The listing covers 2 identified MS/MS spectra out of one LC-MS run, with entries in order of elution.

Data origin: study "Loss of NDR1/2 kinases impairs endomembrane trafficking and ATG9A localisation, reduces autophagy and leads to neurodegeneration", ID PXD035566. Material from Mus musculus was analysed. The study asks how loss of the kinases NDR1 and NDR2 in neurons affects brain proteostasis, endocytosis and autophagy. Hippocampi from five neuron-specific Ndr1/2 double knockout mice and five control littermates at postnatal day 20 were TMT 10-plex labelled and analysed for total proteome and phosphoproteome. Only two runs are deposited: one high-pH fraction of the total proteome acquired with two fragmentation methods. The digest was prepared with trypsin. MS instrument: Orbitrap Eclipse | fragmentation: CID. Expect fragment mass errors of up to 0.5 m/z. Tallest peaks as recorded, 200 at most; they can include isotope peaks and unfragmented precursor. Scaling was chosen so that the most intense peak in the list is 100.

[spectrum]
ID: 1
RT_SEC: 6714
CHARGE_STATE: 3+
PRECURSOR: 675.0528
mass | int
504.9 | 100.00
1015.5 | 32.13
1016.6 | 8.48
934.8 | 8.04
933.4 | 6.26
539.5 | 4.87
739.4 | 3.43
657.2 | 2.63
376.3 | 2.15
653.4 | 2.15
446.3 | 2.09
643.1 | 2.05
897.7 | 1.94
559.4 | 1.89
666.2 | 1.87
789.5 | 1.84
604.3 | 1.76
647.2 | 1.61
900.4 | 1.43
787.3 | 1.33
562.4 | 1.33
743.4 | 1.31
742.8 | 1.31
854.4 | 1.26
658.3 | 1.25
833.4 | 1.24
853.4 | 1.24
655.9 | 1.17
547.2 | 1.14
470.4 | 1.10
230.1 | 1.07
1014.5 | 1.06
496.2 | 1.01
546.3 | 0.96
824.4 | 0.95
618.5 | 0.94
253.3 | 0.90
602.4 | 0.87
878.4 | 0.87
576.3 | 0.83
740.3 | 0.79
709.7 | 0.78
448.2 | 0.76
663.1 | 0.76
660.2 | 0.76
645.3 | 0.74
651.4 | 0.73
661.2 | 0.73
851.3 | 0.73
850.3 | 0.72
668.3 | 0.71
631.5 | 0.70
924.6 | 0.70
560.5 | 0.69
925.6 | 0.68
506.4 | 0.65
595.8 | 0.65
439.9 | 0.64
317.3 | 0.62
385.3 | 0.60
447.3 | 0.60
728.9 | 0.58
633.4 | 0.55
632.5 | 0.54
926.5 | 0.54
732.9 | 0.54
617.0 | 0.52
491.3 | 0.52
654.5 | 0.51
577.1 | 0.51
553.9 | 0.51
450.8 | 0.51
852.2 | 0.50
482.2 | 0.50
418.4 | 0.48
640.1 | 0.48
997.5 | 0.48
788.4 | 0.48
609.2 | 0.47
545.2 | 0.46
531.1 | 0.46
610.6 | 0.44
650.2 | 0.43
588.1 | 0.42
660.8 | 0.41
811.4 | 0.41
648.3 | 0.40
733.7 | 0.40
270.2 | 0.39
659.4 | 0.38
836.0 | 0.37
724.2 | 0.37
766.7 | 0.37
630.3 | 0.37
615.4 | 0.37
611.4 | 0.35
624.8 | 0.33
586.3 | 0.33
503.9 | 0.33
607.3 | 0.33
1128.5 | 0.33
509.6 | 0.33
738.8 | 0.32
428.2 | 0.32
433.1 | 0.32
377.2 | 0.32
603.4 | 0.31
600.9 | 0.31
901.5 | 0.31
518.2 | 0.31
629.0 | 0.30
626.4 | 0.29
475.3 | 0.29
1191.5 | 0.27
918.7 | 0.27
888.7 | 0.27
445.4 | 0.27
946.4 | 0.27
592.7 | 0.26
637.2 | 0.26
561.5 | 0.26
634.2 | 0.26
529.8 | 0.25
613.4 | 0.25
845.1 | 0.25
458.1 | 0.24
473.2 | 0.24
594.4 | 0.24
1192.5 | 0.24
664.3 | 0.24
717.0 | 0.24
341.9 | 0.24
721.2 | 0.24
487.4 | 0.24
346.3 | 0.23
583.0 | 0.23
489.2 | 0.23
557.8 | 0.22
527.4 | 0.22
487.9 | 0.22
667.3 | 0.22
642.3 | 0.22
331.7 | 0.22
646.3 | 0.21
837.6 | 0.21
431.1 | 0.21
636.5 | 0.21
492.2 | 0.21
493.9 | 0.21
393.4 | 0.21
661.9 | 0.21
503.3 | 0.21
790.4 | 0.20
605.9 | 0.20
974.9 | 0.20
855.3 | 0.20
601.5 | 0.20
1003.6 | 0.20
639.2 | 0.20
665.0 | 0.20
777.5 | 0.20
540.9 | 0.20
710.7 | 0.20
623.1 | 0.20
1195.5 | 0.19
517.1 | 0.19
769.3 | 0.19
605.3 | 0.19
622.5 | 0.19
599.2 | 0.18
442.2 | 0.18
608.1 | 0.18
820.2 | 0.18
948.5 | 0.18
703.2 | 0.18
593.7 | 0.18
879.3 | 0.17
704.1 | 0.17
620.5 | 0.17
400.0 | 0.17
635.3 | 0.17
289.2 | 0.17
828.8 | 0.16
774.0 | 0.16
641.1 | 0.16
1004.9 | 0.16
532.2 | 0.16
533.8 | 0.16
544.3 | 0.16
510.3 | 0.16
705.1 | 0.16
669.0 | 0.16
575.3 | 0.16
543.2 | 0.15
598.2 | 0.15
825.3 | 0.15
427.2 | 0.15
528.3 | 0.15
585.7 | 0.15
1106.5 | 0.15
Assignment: [TMT6plex]-SELDLLDIRAEYK[TMT6plex] - 99%
Chemical formula: C85[13C]8H153N19[15N]2O28; Monoisotopic mass: 2022.1403 Da; Protein match: Annexin A11 (Anxa11, P97384); Stretches of unproven order: S1-E2, L3-D7, I8-R9, A10-E11
Fragment annotation: 376.3 -> y1+, 539.5 -> y2+, 739.4 -> y4+, 504.9 -> y6++, 446.3 -> b2+, 1015.5 -> b7+, 643.1 -> b9++, 377.2 -> y1+ isotope, 447.3 -> b2+ isotope, 740.3 -> y4+ isotope, 1016.6 -> b7+ isotope

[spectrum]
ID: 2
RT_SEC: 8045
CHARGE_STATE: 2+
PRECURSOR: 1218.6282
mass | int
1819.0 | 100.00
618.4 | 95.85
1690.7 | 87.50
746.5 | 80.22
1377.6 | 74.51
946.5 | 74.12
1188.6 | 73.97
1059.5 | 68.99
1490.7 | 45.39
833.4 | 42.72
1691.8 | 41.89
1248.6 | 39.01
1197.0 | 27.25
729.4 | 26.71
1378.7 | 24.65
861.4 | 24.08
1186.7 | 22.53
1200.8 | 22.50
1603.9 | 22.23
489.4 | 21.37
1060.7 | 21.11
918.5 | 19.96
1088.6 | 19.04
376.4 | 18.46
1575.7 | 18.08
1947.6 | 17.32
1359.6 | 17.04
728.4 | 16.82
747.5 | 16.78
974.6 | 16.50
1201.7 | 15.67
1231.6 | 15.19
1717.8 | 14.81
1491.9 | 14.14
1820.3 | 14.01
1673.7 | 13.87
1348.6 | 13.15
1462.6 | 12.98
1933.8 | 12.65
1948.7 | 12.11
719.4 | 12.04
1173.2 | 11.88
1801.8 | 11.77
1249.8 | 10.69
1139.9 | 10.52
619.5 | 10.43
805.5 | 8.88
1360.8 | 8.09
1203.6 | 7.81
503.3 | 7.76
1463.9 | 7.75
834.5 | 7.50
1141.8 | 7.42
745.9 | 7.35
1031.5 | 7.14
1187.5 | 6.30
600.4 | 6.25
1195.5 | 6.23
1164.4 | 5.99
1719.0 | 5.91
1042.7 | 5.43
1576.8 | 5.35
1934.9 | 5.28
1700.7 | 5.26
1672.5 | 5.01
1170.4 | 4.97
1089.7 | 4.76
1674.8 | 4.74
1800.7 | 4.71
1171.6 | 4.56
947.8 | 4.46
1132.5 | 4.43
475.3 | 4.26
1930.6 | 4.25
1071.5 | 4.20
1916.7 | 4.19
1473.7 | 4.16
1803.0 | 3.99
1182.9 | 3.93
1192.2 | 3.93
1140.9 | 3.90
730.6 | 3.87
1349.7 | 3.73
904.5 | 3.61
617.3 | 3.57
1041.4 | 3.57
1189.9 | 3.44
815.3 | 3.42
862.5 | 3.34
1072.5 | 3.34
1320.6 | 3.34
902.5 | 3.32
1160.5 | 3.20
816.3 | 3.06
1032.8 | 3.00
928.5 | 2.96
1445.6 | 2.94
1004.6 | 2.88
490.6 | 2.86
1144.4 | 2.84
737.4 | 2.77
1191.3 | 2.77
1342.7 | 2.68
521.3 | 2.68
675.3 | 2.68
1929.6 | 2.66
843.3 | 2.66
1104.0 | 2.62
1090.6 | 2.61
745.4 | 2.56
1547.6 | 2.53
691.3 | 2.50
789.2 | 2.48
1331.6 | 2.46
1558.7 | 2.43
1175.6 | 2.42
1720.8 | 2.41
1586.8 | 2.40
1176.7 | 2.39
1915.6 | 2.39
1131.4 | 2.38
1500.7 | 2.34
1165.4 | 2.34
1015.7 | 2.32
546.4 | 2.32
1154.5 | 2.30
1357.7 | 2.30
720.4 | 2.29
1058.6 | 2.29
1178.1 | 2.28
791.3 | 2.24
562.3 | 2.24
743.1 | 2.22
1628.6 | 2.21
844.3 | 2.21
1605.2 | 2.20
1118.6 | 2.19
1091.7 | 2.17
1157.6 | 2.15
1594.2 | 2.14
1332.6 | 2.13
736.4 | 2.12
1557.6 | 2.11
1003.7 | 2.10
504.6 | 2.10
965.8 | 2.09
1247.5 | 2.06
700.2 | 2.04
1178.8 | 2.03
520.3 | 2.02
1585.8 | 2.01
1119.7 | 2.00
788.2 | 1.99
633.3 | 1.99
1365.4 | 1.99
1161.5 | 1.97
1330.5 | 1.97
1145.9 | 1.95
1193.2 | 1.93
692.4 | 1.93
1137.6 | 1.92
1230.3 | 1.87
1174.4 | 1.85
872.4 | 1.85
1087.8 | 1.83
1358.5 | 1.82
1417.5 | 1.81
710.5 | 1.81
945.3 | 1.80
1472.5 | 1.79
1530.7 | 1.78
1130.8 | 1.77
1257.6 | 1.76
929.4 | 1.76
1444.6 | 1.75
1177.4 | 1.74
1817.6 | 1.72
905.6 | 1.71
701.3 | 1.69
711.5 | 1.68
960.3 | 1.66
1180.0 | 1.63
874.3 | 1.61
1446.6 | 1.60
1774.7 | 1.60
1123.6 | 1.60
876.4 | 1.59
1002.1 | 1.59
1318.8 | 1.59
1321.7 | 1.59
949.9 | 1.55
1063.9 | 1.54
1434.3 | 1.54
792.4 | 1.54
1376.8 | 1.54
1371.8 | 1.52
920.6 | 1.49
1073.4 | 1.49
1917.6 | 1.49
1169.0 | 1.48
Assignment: [TMT6plex]-SWDTNLIEC[Carbamidomethyl]NLDQELK[TMT6plex] - 99%
Chemical formula: C100[13C]8H172N24[15N]2O35S; Monoisotopic mass: 2435.2408 Da; Protein match: Microtubule-associated protein 1B (Map1b, P14873); Stretches of unproven order: S1-W2, Q13-E14
Fragment annotation: 376.4 -> y1+, 489.4 -> y2+, 746.5 -> y4+, 861.4 -> y5+, 974.6 -> y6+, 1088.6 -> y7+, 1248.6 -> y8+, 1377.6 -> y9+, 1490.7 -> y10+, 1603.9 -> y11+, 1717.8 -> y12+, 1819.0 -> y13+, 1933.8 -> y14+, 503.3 -> b2+, 719.4 -> b4+, 833.4 -> b5+, 946.5 -> b6+, 1059.5 -> b7+, 1188.6 -> b8+, 1348.6 -> b9+, 1462.6 -> b10+, 1575.7 -> b11+, 1690.7 -> b12+, 728.4 -> y4-H2O+, 729.4 -> y4-NH3+, 1231.6 -> y8-NH3+, 1359.6 -> y9-H2O+, 1585.8 -> y11-H2O+, 1586.8 -> y11-NH3+, 815.3 -> b5-H2O+, 928.5 -> b6-H2O+, 1041.4 -> b7-H2O+, 1331.6 -> b9-NH3+, 1445.6 -> b10-NH3+, 1558.7 -> b11-NH3+, 1673.7 -> b12-NH3+, 475.3 -> a2+, 691.3 -> a4+, 805.5 -> a5+, 918.5 -> a6+, 1031.5 -> a7+, 618.4 -> y3+ or b3+, 1801.8 -> b13-NH3+ or y13-NH3+, 490.6 -> y2+ isotope, 720.4 -> b4+ isotope, 747.5 -> y4+ isotope, 834.5 -> b5+ isotope, 862.5 -> y5+ isotope, 1089.7 -> y7+ isotope, 1249.8 -> y8+ isotope, 1332.6 -> b9-NH3+ isotope, 1349.7 -> b9+ isotope, 1360.8 -> y9-H2O+ isotope, 1378.7 -> y9+ isotope, 1446.6 -> b10-NH3+ isotope, 1491.9 -> y10+ isotope, 1576.8 -> b11+ isotope, 1674.8 -> b12-NH3+ isotope, 1691.8 -> b12+ isotope, 1934.9 -> y14+ isotope